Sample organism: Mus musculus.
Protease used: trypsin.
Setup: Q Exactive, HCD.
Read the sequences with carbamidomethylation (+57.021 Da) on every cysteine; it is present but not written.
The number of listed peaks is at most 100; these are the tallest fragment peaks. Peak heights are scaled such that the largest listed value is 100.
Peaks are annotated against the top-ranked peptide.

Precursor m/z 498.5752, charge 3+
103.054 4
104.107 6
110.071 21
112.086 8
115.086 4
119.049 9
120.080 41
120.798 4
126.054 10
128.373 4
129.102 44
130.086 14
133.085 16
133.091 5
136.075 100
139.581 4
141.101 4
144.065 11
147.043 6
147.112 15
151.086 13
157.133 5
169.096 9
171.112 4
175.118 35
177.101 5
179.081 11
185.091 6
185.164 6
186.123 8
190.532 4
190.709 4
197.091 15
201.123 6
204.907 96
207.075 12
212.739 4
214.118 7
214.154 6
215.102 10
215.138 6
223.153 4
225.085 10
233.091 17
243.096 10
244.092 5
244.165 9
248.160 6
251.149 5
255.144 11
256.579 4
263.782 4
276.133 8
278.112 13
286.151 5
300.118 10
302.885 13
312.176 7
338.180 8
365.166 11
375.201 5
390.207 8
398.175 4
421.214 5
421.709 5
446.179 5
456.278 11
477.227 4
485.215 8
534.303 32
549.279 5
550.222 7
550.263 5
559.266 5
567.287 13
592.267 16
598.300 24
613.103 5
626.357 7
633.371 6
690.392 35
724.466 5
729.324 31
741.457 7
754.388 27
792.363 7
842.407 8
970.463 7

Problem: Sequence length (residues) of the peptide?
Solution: It contains 12 residues.

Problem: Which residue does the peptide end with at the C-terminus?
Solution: R (arginine).

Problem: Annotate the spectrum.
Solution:
- 110.071: Imm-H
- 112.086: Imm-R-NH3
- 120.080: Imm-F
- 136.075: Imm-Y
- 175.118: y1
- 278.112: b2
- 286.151: y2-NH3
- 338.180: int. IHS
- 365.166: y6^2+
- 375.201: int. VFQ
- 390.207: y3
- 421.709: y7^2+
- 477.227: y8-NH3^2+
- 550.263: y9-H2O^2+
- 559.266: y9^2+
- 592.267: y5
- 729.324: y6
- 842.407: y7
- 970.463: y8

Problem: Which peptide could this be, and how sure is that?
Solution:
  YNVFQIHSDSQR (prob. 99%)